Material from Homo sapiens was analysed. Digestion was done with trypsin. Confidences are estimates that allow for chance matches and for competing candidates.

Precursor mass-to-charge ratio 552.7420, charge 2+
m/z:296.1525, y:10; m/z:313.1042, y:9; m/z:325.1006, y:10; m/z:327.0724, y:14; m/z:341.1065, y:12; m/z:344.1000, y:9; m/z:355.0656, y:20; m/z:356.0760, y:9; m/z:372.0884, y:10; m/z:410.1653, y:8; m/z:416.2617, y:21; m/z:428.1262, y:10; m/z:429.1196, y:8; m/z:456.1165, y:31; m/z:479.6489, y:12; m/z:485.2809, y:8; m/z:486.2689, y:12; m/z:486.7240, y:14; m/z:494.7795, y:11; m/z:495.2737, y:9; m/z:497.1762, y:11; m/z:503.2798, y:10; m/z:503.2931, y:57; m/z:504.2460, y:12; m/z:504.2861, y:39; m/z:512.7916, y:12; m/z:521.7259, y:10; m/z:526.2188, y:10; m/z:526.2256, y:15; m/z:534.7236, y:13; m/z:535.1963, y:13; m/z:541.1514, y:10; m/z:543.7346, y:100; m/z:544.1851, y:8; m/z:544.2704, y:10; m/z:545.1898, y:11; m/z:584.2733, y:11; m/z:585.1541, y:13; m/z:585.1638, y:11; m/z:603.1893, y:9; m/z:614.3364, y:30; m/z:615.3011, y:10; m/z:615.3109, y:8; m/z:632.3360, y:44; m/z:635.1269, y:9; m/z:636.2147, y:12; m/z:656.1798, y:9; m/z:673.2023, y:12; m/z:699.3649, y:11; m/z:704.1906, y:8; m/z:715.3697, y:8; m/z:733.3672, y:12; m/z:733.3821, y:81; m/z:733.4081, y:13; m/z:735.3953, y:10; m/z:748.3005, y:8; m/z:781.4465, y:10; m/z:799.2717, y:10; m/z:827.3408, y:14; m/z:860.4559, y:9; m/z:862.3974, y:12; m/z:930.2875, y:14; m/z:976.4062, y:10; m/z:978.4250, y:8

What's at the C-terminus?
R, that is, arginine.

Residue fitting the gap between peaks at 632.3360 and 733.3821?
A gap of 101.0461 fits threonine (T), residue mass 101.0477.

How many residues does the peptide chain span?
A total of 8 residues.

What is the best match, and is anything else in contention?
QY[+79.9663]TESQLR
Probability: 99%

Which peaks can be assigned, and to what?
416.2617,y3 +QLR
503.2931,y4 +S
632.3360,y5 +E
733.3821,y6 +T
976.4062,y7 +Y[+79.9663]
485.2809,y4-H2O
486.2689,y4-NH3
615.3109,y5-NH3
715.3697,y6-H2O
355.0656,b2-NH3
456.1165,b3-NH3
585.1638,b4-NH3
799.2717,b6-H2O
344.1000,a2
543.7346,prec-H2O++